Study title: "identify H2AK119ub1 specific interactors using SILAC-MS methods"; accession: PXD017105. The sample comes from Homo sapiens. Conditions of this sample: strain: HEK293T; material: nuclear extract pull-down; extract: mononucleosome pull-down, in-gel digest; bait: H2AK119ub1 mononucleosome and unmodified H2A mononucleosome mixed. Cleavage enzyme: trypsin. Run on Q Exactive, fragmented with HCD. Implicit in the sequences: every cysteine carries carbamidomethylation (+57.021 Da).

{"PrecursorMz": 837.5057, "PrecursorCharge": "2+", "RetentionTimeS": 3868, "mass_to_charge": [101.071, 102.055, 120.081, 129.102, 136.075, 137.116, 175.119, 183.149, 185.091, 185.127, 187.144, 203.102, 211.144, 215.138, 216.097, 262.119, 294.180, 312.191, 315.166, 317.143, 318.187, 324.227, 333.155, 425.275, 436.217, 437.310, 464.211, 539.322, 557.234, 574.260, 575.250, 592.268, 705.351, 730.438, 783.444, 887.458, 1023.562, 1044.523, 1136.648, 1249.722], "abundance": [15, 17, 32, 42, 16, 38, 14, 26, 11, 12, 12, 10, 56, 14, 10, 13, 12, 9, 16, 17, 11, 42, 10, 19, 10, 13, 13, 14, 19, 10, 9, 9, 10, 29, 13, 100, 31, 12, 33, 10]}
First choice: LTPLILK[Label:13C(6)15N(2)]PFGNSISR[Label:13C(6)15N(4)] (0.99)
Formula: C65[13C]12H130N14[15N]6O20; Intensity explained: 47%; Bond coverage: 7 of 14; Organism: Homo sapiens; Order taken from the database: L1-T2, P8-S14
Matched peaks: 185.13: y1, 887.46: y8, 1023.56: y9, 1136.65: y10, 1249.72: y11, 730.44: y13^2, 215.14: b2, 312.19: b3, 425.28: b4, 294.18: b3-H2O, 187.14: a2, 315.17: NSI internal, 324.23: PLI internal, 437.31: PLIL internal, 120.08: imm(F)